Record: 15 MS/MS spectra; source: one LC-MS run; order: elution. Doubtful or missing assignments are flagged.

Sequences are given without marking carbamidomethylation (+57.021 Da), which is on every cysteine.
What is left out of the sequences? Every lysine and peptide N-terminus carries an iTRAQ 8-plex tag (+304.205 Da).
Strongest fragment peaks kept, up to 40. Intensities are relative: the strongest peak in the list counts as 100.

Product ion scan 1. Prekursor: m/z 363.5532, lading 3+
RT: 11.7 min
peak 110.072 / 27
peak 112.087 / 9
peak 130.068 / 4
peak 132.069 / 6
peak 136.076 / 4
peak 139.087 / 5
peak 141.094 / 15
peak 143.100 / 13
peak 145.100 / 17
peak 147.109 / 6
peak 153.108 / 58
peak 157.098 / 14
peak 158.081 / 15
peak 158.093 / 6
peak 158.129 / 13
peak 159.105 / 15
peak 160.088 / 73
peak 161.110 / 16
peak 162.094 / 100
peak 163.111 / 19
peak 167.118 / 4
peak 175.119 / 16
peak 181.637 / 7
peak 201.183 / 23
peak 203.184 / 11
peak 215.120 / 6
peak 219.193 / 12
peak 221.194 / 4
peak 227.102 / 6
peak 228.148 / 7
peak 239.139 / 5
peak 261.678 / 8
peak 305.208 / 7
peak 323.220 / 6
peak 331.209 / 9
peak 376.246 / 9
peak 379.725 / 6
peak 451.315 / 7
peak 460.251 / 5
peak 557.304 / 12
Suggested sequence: ARPEVGR 0.90
Fragment ions:
- y1, 175.119
- y3, 331.209
- y4, 460.251
- y5, 557.304
- b1, 376.246
- b4++, 379.725
- y1-NH3, 158.093
- R-NH3 immonium, 112.087

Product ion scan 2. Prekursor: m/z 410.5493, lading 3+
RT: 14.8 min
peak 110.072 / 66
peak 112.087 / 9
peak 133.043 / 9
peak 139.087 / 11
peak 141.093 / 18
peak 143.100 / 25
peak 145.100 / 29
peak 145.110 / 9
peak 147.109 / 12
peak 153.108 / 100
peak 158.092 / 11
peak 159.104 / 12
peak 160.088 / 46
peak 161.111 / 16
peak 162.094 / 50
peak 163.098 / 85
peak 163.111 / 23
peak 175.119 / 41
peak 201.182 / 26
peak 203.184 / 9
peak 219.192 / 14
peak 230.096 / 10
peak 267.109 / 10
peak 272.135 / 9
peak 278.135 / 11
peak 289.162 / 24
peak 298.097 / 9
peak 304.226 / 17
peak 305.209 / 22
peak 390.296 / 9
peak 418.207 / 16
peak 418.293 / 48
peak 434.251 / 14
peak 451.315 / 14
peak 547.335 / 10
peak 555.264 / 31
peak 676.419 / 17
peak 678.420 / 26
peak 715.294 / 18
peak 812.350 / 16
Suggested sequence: LPCHENR 0.99
Fragment ions:
- y1, 175.119
- y2, 289.162
- y3, 418.207
- y4, 555.264
- y4++, 278.135
- y5, 715.294
- y6, 812.350
- b1, 418.293
- y1-NH3, 158.092
- y2-NH3, 272.135
- H immonium, 110.072
- R-NH3 immonium, 112.087
- C(cam) immonium, 133.043

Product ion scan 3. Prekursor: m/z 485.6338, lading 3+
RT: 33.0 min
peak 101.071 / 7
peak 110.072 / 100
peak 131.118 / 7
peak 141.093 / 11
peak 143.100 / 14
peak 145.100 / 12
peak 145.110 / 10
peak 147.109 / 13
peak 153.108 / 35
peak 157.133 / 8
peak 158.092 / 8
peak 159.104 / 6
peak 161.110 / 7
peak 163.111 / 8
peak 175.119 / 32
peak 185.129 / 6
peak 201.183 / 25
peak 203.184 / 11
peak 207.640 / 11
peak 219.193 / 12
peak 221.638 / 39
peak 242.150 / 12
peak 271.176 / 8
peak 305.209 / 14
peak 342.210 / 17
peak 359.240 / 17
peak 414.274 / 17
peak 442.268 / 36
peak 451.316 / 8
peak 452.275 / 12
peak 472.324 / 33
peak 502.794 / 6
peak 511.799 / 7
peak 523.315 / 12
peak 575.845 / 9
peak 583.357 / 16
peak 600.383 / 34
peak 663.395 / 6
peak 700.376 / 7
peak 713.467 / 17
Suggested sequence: FAIRPDK 0.90
Fragment ions:
- y1, 451.316
- y3, 663.395
- b1, 452.275
- b2, 523.315
- b6++, 502.794
- cleaved tag, 305.209

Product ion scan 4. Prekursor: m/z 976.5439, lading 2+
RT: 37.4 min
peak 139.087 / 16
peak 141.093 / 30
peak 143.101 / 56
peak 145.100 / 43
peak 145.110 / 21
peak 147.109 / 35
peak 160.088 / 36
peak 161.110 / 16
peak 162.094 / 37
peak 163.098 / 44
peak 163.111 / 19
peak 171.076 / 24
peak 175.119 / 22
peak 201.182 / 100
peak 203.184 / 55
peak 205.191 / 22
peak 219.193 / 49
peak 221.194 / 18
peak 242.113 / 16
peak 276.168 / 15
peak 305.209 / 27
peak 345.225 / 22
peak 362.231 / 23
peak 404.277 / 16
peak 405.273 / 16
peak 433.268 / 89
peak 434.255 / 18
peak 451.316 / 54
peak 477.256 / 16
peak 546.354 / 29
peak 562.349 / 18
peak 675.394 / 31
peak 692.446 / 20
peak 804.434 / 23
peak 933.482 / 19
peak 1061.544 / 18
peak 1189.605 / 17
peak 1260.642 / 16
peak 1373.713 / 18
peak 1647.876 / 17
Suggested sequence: QLEEEQQALQK 0.99
Fragment ions:
- y1, 451.316
- b1, 433.268
- b2, 546.354
- b3, 675.394
- b4, 804.434
- b5, 933.482
- b6, 1061.544
- b7, 1189.605
- b8, 1260.642
- b9, 1373.713
- y2-NH3, 562.349
- a1, 405.273
- cleaved tag, 305.209

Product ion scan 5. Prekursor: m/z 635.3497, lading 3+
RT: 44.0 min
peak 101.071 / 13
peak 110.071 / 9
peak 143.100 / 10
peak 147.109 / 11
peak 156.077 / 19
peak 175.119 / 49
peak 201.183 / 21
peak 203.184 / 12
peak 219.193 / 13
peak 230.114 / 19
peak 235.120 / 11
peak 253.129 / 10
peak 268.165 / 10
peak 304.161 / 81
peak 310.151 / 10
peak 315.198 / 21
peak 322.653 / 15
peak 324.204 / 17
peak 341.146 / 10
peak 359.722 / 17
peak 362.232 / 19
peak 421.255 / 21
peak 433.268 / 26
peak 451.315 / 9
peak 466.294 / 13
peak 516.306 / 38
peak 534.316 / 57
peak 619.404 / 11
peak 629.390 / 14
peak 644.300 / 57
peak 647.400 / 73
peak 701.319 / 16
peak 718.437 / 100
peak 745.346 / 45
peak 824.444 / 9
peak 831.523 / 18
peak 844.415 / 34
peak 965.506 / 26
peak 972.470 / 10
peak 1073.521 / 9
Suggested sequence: GATLALTQVTPQDER 0.99
Fragment ions:
- y1, 175.119
- y2, 304.161
- y5, 644.300
- y5++, 322.653
- y6, 745.346
- y7, 844.415
- y8, 972.470
- y9, 1073.521
- b1, 362.232
- b2, 433.268
- b3, 534.316
- b4, 647.400
- b5, 718.437
- b6, 831.523
- b3-H2O, 516.306
- b4-H2O, 629.390
- a4, 619.404
- int TQ, 230.114
- int PQD, 341.146
- Q immonium, 101.071

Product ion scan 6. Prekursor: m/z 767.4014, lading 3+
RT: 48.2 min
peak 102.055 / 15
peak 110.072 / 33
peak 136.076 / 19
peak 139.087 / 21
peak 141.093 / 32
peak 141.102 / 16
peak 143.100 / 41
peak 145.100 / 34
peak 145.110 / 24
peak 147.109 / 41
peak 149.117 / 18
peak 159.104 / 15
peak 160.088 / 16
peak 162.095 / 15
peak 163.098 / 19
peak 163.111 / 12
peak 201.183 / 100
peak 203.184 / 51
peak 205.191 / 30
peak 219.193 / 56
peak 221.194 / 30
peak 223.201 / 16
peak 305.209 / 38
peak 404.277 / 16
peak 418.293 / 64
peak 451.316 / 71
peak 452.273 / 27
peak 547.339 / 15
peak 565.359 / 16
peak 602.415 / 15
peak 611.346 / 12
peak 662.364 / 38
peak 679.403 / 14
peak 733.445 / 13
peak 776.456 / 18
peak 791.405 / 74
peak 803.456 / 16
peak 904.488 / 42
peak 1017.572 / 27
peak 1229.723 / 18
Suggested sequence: LEDEILVM(ox)DDQNNK 0.99
Fragment ions:
- y1, 451.316
- y2, 565.359
- y3, 679.403
- b1, 418.293
- b2, 547.339
- b3, 662.364
- b4, 791.405
- b5, 904.488
- b6, 1017.572
- E immonium, 102.055
- cleaved tag, 305.209

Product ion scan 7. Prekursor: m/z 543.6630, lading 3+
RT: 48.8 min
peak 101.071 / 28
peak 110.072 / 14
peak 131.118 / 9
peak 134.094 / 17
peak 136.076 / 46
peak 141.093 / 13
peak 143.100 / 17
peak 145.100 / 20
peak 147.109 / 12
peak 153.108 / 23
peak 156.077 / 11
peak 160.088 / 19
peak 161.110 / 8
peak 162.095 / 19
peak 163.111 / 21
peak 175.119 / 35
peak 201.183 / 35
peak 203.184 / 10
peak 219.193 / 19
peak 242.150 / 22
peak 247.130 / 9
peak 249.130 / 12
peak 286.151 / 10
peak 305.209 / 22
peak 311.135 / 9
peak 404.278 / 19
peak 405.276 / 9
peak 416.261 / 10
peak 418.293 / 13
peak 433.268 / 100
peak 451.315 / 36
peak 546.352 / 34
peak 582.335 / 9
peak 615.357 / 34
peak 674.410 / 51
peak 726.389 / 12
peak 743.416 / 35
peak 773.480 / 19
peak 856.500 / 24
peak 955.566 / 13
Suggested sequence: QIQVLQAQLQR 0.99
Fragment ions:
- y1, 175.119
- y3, 416.261
- y5, 615.357
- y6, 743.416
- y7, 856.500
- y8, 955.566
- b1, 433.268
- b2, 546.352
- b3, 674.410
- b4, 773.480
- y2-NH3, 286.151
- y6-NH3, 726.389
- a1, 405.276
- int IQ, 242.150
- Q immonium, 101.071

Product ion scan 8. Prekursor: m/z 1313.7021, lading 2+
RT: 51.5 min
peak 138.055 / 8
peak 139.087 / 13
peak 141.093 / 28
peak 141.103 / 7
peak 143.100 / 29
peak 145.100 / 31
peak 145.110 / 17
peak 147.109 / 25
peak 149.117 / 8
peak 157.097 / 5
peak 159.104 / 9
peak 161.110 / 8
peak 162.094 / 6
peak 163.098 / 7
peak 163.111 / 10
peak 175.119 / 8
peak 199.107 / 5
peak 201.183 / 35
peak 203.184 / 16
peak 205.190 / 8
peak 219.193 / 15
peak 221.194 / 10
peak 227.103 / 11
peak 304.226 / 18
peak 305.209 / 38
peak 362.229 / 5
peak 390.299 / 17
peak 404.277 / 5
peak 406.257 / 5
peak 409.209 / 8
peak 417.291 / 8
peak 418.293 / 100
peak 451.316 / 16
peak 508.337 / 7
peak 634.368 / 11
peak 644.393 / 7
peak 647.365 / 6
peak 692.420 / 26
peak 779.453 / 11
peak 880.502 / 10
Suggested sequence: IPEISIQDM(ox)TAQVTSPSGK 0.90
Fragment ions:
- y1, 451.316
- y2, 508.337
- y4, 692.420
- y5, 779.453
- y6, 880.502
- b1, 418.293
- b3, 644.393
- a1, 390.299
- cleaved tag, 305.209

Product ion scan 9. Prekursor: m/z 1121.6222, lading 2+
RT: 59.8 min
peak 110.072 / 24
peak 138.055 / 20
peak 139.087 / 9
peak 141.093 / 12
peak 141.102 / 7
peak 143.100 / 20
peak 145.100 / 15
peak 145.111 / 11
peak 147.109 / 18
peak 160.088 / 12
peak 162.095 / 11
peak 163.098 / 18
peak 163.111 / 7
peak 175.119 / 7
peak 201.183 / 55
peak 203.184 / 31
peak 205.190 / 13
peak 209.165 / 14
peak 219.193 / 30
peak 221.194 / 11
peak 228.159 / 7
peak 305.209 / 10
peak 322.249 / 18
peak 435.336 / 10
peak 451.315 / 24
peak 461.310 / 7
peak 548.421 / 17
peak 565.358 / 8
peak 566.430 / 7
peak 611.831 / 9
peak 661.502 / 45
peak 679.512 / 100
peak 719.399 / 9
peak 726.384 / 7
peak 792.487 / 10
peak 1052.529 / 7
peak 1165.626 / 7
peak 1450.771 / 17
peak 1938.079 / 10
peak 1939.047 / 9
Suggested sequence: REEFWLGLDNLNK 0.90
Fragment ions:
- y1, 451.315
- y2, 565.358
- y4, 792.487
- b1, 461.310
- b3, 719.399
- b5, 1052.529
- b6, 1165.626
- b7++, 611.831
- b9, 1450.771
- cleaved tag, 305.209

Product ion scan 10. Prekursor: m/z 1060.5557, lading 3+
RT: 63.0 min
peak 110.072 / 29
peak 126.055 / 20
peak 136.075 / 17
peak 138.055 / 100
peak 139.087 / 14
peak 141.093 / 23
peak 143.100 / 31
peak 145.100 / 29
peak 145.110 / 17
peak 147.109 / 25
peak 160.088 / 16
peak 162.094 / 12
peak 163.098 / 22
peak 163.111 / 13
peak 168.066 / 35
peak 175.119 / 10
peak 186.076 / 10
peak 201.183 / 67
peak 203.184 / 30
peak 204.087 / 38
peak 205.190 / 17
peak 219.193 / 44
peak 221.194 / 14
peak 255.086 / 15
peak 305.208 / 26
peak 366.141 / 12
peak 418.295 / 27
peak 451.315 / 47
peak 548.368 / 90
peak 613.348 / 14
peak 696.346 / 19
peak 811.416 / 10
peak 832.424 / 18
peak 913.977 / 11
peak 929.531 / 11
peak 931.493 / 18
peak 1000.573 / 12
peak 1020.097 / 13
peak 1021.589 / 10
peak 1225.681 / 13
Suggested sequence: no peptide assigned

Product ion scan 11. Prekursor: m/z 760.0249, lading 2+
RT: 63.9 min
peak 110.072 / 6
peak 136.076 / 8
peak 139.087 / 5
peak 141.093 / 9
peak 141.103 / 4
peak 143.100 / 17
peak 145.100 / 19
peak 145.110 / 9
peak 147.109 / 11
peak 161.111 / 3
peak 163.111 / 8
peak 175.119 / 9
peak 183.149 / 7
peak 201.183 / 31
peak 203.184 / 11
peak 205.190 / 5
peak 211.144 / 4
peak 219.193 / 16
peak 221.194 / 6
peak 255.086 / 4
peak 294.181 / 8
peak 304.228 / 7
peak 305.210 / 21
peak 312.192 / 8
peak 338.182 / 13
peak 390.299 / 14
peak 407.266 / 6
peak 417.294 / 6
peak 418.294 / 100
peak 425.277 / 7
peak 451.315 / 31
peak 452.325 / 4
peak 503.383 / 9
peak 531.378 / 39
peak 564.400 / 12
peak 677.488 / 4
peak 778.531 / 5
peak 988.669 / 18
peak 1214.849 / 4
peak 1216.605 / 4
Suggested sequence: LIPITIIK 0.99
Fragment ions:
- y1, 451.315
- y2, 564.400
- y3, 677.488
- y4, 778.531
- y6, 988.669
- b1, 418.294
- b2, 531.378
- a1, 390.299
- a2, 503.383
- int IP-CO, 183.149
- int IP, 211.144
- int PIT-H2O, 294.181
- int PIT, 312.192
- int IPIT, 425.277
- cleaved tag, 305.210

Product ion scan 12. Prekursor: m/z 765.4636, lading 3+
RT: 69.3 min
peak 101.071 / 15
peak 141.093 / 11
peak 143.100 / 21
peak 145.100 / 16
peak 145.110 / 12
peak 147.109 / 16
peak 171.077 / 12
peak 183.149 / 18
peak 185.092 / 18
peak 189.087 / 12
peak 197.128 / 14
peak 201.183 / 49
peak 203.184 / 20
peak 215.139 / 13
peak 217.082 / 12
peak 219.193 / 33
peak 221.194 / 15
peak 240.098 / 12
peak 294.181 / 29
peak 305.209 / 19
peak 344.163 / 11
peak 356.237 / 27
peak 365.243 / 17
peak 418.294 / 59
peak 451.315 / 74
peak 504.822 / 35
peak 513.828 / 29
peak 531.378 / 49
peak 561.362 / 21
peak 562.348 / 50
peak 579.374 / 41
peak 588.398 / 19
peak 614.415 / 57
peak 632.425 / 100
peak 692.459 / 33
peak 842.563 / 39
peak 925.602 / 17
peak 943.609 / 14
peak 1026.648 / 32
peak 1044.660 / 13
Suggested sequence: LLTPITTLTSEQIQK 0.99
Fragment ions:
- y1, 451.315
- y2, 579.374
- y3, 692.459
- b1, 418.294
- b2, 531.378
- b3, 632.425
- b5, 842.563
- b6, 943.609
- b7, 1044.660
- y2-H2O, 561.362
- y2-NH3, 562.348
- b3-H2O, 614.415
- b6-H2O, 925.602
- b7-H2O, 1026.648
- int TS-H2O, 171.077
- int TS, 189.087
- int LT-H2O, 197.128
- int LT, 215.139
- int SE, 217.082
- Q immonium, 101.071
- cleaved tag, 305.209

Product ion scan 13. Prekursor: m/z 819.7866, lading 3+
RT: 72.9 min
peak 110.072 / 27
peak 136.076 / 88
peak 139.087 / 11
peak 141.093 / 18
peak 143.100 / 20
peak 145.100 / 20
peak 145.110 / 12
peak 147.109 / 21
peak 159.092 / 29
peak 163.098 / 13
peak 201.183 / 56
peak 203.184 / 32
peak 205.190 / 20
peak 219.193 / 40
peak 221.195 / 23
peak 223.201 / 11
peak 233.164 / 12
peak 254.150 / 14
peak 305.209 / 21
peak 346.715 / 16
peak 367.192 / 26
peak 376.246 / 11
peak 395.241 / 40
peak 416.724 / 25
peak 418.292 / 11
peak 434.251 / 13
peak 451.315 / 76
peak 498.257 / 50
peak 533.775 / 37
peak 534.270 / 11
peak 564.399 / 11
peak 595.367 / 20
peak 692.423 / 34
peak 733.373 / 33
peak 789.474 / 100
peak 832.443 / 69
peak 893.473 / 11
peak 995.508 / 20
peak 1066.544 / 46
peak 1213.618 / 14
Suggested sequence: ENNAVYAFLGLTAPPGSK 0.99
Fragment ions:
- y1, 451.315
- y3, 595.367
- y4, 692.423
- y4++, 346.715
- y5, 789.474
- y5++, 395.241
- b1, 434.251
- b4, 733.373
- b5, 832.443
- b6, 995.508
- b7, 1066.544
- b8, 1213.618
- Y immonium, 136.076

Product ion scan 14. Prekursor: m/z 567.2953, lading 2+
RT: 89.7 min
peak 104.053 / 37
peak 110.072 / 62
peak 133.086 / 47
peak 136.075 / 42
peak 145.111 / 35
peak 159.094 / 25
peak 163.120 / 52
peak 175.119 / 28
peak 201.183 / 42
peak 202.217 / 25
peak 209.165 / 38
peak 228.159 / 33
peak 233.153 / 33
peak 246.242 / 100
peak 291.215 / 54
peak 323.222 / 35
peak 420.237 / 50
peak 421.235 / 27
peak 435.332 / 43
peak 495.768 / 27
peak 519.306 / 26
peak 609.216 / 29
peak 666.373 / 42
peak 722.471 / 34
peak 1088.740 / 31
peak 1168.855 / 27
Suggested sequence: no peptide assigned

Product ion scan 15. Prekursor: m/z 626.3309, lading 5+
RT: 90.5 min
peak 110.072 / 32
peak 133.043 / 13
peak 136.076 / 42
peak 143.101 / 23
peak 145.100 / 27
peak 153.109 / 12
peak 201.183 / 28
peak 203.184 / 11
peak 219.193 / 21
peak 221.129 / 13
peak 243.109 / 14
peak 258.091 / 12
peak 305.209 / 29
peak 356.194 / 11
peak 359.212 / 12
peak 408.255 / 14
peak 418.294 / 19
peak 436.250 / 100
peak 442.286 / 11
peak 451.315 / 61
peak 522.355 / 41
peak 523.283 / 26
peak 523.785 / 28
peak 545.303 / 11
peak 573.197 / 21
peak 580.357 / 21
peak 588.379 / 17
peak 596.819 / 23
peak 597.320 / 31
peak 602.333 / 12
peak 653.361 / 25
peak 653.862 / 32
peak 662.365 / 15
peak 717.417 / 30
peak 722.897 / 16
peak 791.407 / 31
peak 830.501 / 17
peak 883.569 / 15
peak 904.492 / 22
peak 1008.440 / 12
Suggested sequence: IEDELITFVCETASATCPVVHK 0.90
Fragment ions:
- y1, 451.315
- y2, 588.379
- y5, 883.569
- y5++, 442.286
- b1, 418.294
- b3, 662.365
- b4, 791.407
- b5, 904.492
- H immonium, 110.072
- C(cam) immonium, 133.043

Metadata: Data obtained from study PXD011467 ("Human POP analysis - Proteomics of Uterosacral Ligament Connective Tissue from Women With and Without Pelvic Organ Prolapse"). Sample: Homo sapiens. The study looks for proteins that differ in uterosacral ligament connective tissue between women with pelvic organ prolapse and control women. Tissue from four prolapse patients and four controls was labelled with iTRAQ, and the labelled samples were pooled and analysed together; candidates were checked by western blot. Sample conditions: material: uterosacral ligament connective tissue. Proteolytic enzyme: trypsin. Instrument = Q Exactive.